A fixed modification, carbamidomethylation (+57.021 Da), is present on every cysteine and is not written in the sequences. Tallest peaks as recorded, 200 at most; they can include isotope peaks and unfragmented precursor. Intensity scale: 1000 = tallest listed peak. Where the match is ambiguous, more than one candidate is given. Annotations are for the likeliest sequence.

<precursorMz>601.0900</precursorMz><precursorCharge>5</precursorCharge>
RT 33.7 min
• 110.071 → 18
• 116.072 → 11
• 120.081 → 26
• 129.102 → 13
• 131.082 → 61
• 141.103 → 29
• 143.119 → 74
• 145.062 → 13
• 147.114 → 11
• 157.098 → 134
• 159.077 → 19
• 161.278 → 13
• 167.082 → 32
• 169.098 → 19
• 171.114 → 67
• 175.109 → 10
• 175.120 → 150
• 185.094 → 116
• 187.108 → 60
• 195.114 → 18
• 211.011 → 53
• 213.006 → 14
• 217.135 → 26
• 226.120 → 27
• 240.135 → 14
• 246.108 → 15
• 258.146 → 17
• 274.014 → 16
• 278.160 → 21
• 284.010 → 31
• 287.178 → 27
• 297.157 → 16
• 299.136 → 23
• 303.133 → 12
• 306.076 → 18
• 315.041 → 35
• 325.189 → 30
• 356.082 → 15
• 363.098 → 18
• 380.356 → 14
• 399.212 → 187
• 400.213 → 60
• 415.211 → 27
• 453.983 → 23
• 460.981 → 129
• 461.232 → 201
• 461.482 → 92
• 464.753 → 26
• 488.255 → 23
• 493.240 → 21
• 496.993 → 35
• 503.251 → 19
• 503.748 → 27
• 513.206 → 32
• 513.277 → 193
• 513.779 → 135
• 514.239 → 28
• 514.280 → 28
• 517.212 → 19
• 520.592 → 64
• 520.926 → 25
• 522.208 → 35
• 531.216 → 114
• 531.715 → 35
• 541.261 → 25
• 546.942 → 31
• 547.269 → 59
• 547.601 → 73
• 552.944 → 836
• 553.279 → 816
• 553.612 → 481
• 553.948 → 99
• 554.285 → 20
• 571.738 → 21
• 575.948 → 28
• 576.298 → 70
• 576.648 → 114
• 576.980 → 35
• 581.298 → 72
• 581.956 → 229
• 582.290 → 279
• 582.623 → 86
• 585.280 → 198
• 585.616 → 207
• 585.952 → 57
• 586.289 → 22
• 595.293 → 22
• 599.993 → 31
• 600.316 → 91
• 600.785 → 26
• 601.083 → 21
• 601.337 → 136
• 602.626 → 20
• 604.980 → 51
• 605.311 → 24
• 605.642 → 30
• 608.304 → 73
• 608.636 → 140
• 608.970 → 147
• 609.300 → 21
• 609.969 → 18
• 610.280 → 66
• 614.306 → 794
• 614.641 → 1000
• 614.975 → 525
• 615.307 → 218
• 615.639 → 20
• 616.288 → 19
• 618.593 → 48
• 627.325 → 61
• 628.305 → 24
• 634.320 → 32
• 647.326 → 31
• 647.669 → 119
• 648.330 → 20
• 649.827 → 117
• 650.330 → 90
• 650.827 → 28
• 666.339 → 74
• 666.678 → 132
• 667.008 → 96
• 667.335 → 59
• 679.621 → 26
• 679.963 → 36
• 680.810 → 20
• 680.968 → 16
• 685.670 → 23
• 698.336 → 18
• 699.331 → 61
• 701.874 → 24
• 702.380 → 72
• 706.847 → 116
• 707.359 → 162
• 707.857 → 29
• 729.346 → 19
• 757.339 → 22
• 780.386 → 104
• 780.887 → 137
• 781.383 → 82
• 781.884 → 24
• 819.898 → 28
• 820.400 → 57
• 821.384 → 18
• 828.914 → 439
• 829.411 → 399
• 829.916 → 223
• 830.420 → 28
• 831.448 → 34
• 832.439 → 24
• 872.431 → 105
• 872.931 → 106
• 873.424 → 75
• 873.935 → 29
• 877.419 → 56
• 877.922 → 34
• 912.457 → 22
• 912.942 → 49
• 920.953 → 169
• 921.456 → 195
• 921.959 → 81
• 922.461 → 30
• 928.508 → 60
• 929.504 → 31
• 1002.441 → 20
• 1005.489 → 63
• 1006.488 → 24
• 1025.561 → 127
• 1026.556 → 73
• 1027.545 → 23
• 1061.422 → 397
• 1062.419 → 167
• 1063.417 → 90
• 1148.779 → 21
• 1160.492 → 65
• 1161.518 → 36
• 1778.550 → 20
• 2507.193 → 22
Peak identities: y1 +R (175.12), y3 +SH (399.21), y4 +D (514.24), y5 +L (627.33), y9 (1005.49), y9^2+ (503.25), y10^2+ +R (581.30), y11^2+ +H (649.83), y12^2+ +N (706.85), y13^2+ +F (780.39), y13^3+ (520.59), y14^2+ +P (828.91), y14^3+ (552.94), y15^2+ +S (872.43), y15^3+ (581.96), y16^2+ +P (920.95), y16^3+ (614.31), y17^3+ +V (647.33), y18^3+ +D (685.67), y12-17^2+ (698.34), y14-18^2+ (819.90), y14-17^2+ (820.40), internal VAS-18 (240.14), internal SAS (246.11), internal VAS (258.15), internal SAGS (303.13), internal SCD (363.10), H immonium (110.07), F immonium (120.08), y3 iso1 (400.21), y13^3+ iso1 (520.93), y14^3+ iso1 (553.28), y14^3+ iso2 (553.61), y14^3+ iso3 (553.95), y15^3+ iso1 (582.29), y15^3+ iso2 (582.62), y16^3+ iso1 (614.64), y16^3+ iso2 (614.98), y16^3+ iso3 (615.31), y11^2+ iso1 (650.33), y11^2+ iso2 (650.83), y13^2+ iso1 (780.89), y13^2+ iso2 (781.38), y13^2+ iso3 (781.88), y14^2+ iso1 (829.41), y14^2+ iso2 (829.92), y14^2+ iso3 (830.42), y15^2+ iso1 (872.93), y16^2+ iso1 (921.46), y16^2+ iso2 (921.96), y16^2+ iso3 (922.46), y9 iso1 (1006.49)
Best hit: RVASASAGSCDVPSPFNHRPGSHLDSHR
Posterior probability: 90%
Theoretical neutral mass: 3000.4121 Da | Mass error: +0.5 ppm | Species: Homo sapiens

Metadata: organism=Homo sapiens. The method of fragmentation was HCD.